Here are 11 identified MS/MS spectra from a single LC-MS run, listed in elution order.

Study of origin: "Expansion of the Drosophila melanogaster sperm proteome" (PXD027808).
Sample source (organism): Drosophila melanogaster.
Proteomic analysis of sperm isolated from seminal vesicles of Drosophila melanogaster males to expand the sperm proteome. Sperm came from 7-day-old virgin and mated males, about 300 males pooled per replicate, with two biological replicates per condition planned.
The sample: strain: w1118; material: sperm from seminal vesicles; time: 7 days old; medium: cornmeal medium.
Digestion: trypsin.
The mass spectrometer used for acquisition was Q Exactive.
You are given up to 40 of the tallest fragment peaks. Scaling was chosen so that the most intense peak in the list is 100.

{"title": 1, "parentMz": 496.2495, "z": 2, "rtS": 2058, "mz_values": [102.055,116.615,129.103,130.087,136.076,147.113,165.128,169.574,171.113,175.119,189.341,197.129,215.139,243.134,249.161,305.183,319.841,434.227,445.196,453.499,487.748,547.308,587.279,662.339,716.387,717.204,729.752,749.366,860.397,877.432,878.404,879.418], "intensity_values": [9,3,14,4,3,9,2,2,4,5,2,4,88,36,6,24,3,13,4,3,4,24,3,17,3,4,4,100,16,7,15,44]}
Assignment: LESDIESAK
Match probability: 0.99
Elemental formula: C41H70N10O18
Mass error: -2.5 ppm
Share of listed intensity explained: 78%
Backbone bonds with an ion: 7 of 8
Peak assignments: 749.366 [y(7)]; 215.139 [a(2)]; 243.134 [b(2)]; 547.308 [y(5)]; 305.183 [y(3)]; 662.339 [y(6)]; 860.397 [y(8)-H2O]; 878.404 [y(8)]; 129.103 [y(1)-H2O]; 434.227 [y(4)]; 147.113 [y(1)]; 102.055 [imm. E]; 130.087 [y(1)-NH3]; 445.196 [b(4)]

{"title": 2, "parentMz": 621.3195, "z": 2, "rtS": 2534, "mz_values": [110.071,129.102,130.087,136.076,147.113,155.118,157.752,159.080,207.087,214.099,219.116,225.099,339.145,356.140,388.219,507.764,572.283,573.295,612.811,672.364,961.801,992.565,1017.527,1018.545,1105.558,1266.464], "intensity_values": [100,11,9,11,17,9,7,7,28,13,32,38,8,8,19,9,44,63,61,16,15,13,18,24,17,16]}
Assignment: HSTMLVGPTGGGK
Match probability: 0.90
Elemental formula: C52H88N16O17S
Mass error: +0.8 ppm
Share of listed intensity explained: 59%
Backbone bonds with an ion: 4 of 12
Protein's organism: Drosophila melanogaster
Peak assignments: 110.071 [imm. H]; 573.295 [y(7)]; 612.811 [p-NH3 2+]; 225.099 [b(2)]; 207.087 [b(2)-H2O]; 1017.527 [y(11)]; 147.113 [y(1)]; 672.364 [y(8)]; 129.102 [y(1)-H2O]; 130.087 [y(1)-NH3]

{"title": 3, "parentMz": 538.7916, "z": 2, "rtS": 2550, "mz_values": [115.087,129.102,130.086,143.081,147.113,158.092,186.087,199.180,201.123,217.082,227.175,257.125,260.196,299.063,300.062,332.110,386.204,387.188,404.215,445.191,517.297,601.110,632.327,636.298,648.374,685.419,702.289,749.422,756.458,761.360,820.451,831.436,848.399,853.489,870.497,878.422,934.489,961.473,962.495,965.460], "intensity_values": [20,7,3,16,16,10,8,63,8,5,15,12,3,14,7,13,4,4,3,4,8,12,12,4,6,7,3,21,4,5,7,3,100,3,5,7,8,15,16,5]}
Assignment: AANATQM[Oxidation]LLK
Match probability: 0.99
Elemental formula: C45H81N13O15S
Mass error: -0.9 ppm
Share of listed intensity explained: 26%
Backbone bonds with an ion: 6 of 9
Peak assignments: 749.422 [y(6)]; 115.087 [a(2)]; 147.113 [y(1)]; 143.081 [b(2)]; 257.125 [b(3)]; 685.419 [y(6)-CH4SO]; 820.451 [y(7)]; 129.102 [y(1)-H2O]; 648.374 [y(5)]; 870.497 [y(8)-CH4SO]; 756.458 [y(7)-CH4SO]; 260.196 [y(2)]; 130.086 [y(1)-NH3]

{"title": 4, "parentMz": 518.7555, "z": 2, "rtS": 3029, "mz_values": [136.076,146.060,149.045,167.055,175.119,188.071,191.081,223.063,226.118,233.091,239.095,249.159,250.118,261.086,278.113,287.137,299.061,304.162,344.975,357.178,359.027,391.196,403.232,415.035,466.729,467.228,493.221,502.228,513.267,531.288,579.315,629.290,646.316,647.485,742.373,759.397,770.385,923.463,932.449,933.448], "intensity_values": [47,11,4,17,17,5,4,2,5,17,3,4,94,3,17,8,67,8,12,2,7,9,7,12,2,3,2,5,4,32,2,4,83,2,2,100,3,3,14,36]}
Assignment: NYLDQVER
Match probability: 0.99
Elemental formula: C44H69N13O16
Mass error: -2.0 ppm
Share of listed intensity explained: 64%
Backbone bonds with an ion: 6 of 7
Protein's organism: Drosophila melanogaster
Peak assignments: 759.397 [y(6)]; 250.118 [a(2)]; 646.316 [y(5)]; 136.076 [imm. Y]; 531.288 [y(4)]; 175.119 [y(1)]; 278.113 [b(2)]; 391.196 [b(3)]; 287.137 [y(2)-NH3]; 304.162 [y(2)]; 403.232 [y(3)]; 629.290 [y(5)-NH3]; 261.086 [b(2)-NH3]; 742.373 [y(6)-NH3]; 357.178 [LDQ internal]

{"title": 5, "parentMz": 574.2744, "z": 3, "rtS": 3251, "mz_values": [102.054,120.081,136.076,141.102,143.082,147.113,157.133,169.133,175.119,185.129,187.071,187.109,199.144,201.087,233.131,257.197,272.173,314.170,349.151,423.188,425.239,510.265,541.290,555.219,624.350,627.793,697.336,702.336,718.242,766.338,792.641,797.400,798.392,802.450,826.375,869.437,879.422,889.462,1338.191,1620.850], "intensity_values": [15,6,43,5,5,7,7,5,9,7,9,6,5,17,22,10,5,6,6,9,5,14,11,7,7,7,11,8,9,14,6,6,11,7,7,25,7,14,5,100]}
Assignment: AALAEAEGELSQQM[Oxidation]EK
Match probability: 0.90
Elemental formula: C70H117N19O29S
Mass error: +1.6 ppm
Share of listed intensity explained: 14%
Backbone bonds with an ion: 5 of 15
Protein's organism: Drosophila melanogaster
Peak assignments: 102.054 [imm. E]; 766.338 [y(6)]; 423.188 [y(3)]; 702.336 [y(6)-CH4SO]; 879.422 [y(7)]; 147.113 [y(1)]; 143.082 [b(2)]

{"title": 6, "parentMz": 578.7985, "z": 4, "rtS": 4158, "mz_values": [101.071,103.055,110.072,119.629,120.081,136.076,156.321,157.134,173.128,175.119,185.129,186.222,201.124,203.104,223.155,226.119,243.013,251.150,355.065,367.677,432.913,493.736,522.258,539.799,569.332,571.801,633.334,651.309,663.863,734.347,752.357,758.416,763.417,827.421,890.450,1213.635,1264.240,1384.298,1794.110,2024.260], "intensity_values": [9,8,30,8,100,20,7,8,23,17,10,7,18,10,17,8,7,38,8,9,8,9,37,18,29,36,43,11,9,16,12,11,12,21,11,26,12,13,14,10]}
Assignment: HIPSSETFSLATTLGHPM[Oxidation]TIR
Match probability: 0.99
Elemental formula: C101H162N28O32S
Mass error: +0.8 ppm
Share of listed intensity explained: 66%
Backbone bonds with an ion: 9 of 20
Protein's organism: Drosophila melanogaster
Peak assignments: 120.081 [imm. F]; 633.334 [y(5)]; 251.150 [b(2)]; 571.801 [y(10) 2+]; 110.072 [imm. H]; 1213.635 [y(11)]; 173.128 [SL-CO internal]; 827.421 [y(7)]; 201.124 [SL internal]; 223.155 [a(2)]; 175.119 [y(1)]; 734.347 [b(7)-H2O]; 752.357 [b(7)]; 763.417 [y(7)-CH4SO]; 651.309 [b(6)]; 185.129 [LA internal]; 203.104 [TT internal]; 367.677 [b(7)-H2O 2+]; 663.863 [y(12) 2+]; 493.736 [b(9) 2+]; 157.134 [LA-CO internal]

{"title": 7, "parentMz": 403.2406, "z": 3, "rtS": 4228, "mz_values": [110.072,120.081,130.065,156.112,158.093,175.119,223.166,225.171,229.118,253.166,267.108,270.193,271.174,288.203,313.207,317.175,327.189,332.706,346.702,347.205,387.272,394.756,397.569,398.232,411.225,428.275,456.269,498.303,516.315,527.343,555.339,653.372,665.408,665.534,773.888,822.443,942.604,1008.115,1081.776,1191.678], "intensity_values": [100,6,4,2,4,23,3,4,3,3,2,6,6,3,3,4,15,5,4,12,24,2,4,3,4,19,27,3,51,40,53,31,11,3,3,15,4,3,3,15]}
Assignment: RLWVHEVLR
Match probability: 0.99
Elemental formula: C56H90N18O12
Mass error: +1.2 ppm
Share of listed intensity explained: 80%
Backbone bonds with an ion: 7 of 8
Protein's organism: Drosophila melanogaster
Peak assignments: 110.072 [imm. H]; 555.339 [b(4)]; 516.315 [y(4)]; 527.343 [a(4)]; 653.372 [y(5)]; 456.269 [b(3)]; 387.272 [y(3)]; 175.119 [y(1)]; 428.275 [a(3)]; 327.189 [y(5) 2+]; 271.174 [y(2)-NH3]; 270.193 [b(2)]; 411.225 [b(6) 2+]; 158.093 [y(1)-NH3]; 346.702 [b(5) 2+]; 397.569 [p-NH3 3+]; 253.166 [b(2)-NH3]; 288.203 [y(2)]; 229.118 [EV internal]; 498.303 [y(4)-H2O]; 267.108 [HE internal]

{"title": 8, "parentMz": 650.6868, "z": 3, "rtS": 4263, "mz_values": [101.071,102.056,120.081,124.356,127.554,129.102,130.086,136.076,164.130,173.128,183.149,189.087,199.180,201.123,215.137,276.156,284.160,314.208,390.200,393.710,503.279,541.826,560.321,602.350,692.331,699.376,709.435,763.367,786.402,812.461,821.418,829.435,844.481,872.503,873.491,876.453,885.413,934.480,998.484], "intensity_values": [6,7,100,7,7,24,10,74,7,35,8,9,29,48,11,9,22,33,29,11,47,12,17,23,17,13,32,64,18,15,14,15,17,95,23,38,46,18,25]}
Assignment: ATIRPIGYFSNQVLNEK
Match probability: 0.90
Elemental formula: C88H140N24O26
Mass error: +0.8 ppm
Share of listed intensity explained: 45%
Backbone bonds with an ion: 6 of 16
Protein's organism: Drosophila melanogaster
Peak assignments: 120.081 [imm. F]; 872.503 [b(8)]; 136.076 [imm. Y]; 503.279 [y(4)]; 709.435 [b(7)]; 390.200 [y(3)]; 129.102 [y(1)-H2O]; 602.350 [y(5)]; 829.435 [b(15)-NH3 2+]; 130.086 [y(1)-NH3]; 276.156 [y(2)]; 102.056 [imm. E]; 101.071 [imm. Q]

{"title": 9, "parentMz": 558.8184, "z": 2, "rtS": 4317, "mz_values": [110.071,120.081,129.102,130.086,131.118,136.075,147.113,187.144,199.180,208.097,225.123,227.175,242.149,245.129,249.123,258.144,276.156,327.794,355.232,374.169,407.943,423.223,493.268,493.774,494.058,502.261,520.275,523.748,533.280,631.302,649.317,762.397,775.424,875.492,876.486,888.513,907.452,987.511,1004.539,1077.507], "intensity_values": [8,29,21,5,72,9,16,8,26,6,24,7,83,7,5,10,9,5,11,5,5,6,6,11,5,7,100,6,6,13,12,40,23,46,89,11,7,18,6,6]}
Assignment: LQLLEPFEK
Match probability: 0.99
Elemental formula: C53H85N11O15
Mass error: -0.4 ppm
Share of listed intensity explained: 61%
Backbone bonds with an ion: 7 of 8
Protein's organism: Drosophila melanogaster
Peak assignments: 520.275 [y(4)]; 242.149 [b(2)]; 875.492 [y(7)]; 762.397 [y(6)]; 120.081 [imm. F]; 199.180 [LL-CO internal]; 225.123 [b(2)-NH3]; 129.102 [y(1)-H2O]; 147.113 [y(1)]; 631.302 [y(5)-H2O]; 649.317 [y(5)]; 355.232 [b(3)]; 258.144 [y(2)-H2O]; 276.156 [y(2)]; 245.129 [PF internal]; 227.175 [LL internal]; 502.261 [y(4)-H2O]; 493.268 [y(8)-H2O 2+]; 423.223 [y(3)]; 374.169 [EPF internal]; 130.086 [y(1)-NH3]

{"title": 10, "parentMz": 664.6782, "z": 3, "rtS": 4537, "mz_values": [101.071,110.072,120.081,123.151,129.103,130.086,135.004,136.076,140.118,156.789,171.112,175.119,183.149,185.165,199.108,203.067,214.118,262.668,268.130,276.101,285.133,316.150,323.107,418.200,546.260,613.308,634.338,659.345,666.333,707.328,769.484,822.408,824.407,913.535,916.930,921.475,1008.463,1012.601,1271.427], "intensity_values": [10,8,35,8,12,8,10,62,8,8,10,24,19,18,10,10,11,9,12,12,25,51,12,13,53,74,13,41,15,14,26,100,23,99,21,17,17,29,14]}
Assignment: VNLM[Oxidation]QALSPTVYLQENR
Match probability: 0.90
Elemental formula: C86H142N24O28S
Mass error: -0.9 ppm
Share of listed intensity explained: 37%
Backbone bonds with an ion: 7 of 16
Peak assignments: 822.408 [y(6)]; 136.076 [imm. Y]; 546.260 [y(4)]; 659.345 [y(5)]; 175.119 [y(1)]; 824.407 [y(14)-H2O 2+]; 921.475 [y(7)]; 418.200 [y(3)]; 214.118 [b(2)]; 101.071 [imm. Q]

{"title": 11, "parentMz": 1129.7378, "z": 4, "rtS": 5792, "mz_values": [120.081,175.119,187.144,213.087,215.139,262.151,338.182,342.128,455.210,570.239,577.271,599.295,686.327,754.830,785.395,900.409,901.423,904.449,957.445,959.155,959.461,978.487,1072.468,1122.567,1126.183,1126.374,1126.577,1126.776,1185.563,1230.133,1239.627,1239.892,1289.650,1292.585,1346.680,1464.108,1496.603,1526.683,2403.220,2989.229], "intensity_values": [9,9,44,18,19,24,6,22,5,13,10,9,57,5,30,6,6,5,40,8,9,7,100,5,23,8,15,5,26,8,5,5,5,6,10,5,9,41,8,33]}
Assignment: TLFDAGQDFM[Oxidation]DKWDLWM[Oxidation]HSQVGSFDPDEIDGDVSNFYR
Match probability: 0.90
Elemental formula: C201H279N49O67S2
Mass error: -3.3 ppm
Share of listed intensity explained: 68%
Backbone bonds with an ion: 12 of 37
Protein's organism: Drosophila melanogaster
Peak assignments: 1072.468 [y(9)]; 686.327 [y(5)]; 187.144 [a(2)]; 1526.683 [y(13)]; 957.445 [y(8)]; 785.395 [y(6)]; 1185.563 [y(10)]; 342.128 [PDE internal]; 215.139 [b(2)]; 213.087 [DP internal]; 570.239 [PDEID internal]; 120.081 [imm. F]; 599.295 [y(4)]; 175.119 [y(1)]; 1292.585 [b(21) 2+]; 900.409 [y(7)]; 338.182 [y(2)]; 754.830 [y(13)-H2O 2+]